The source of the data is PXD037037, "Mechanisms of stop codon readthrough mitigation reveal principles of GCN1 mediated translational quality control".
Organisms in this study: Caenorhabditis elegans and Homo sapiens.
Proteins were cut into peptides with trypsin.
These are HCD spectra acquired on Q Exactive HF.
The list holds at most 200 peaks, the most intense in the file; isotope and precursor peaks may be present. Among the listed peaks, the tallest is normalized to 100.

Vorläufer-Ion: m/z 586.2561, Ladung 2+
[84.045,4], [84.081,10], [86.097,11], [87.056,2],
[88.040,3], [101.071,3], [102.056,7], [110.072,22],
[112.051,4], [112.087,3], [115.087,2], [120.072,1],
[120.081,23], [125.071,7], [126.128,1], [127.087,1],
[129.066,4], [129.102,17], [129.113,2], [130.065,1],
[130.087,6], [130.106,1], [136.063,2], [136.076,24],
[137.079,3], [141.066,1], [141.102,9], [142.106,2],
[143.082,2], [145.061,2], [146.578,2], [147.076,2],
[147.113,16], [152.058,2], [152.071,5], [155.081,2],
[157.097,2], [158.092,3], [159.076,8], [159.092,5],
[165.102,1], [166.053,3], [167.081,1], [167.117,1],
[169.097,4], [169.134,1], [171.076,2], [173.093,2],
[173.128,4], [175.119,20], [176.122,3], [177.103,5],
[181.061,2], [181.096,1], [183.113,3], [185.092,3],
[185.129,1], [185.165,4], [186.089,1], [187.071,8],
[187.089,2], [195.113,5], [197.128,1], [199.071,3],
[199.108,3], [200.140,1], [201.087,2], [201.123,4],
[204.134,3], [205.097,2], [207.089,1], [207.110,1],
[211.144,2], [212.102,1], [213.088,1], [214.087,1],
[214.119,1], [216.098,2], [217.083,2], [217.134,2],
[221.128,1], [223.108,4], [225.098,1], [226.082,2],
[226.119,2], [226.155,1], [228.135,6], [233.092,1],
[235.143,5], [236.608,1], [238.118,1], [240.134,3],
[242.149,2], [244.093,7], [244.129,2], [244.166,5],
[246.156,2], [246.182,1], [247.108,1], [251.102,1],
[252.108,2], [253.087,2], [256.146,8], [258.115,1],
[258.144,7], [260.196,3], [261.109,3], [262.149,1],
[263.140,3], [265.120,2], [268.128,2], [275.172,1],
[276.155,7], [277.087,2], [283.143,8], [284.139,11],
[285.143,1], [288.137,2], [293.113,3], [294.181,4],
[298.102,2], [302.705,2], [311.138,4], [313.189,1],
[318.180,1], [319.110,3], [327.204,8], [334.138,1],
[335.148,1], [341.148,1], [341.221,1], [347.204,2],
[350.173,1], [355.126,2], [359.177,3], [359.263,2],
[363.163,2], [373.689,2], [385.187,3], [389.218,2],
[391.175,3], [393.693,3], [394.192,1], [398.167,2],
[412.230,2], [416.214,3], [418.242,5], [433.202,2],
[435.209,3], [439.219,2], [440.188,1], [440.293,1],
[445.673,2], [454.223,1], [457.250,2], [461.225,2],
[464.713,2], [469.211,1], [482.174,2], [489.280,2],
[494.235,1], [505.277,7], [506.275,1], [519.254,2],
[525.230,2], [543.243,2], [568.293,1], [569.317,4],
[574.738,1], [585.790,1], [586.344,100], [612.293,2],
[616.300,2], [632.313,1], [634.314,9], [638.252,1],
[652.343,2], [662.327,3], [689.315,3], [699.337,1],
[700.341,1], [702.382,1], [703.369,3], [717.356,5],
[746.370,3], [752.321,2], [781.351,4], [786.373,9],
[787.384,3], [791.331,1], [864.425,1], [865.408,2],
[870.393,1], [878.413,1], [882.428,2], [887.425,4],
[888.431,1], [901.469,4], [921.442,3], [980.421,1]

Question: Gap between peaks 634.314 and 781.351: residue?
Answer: The peaks are 147.037 apart, matching methionine (M) with oxidation with residue mass 147.035.

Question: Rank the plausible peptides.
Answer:
  DAGFM[+15.9949]ESAATR [99%]

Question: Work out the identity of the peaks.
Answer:
imm. E-18: 84.045
a1: 88.040
imm. E: 102.056
imm. R-17: 112.087
imm. F: 120.081
imm. R: 129.113
y1-17: 158.092
a2: 159.076
y1: 175.119
y1+i: 176.122
b2: 187.071
a3: 216.098
b3-18: 226.082
int(AAT-18): 226.119
b3: 244.093
int(AAT): 244.129
y3: 347.204
y7-64^2: 359.177
y7^2: 391.175
y4: 418.242
y8^2: 464.713
y5: 505.277
y5+i: 506.275
y6-18: 616.300
y6: 634.314
y7-64: 717.356
y7: 781.351
y8-64: 864.425
y9-64: 921.442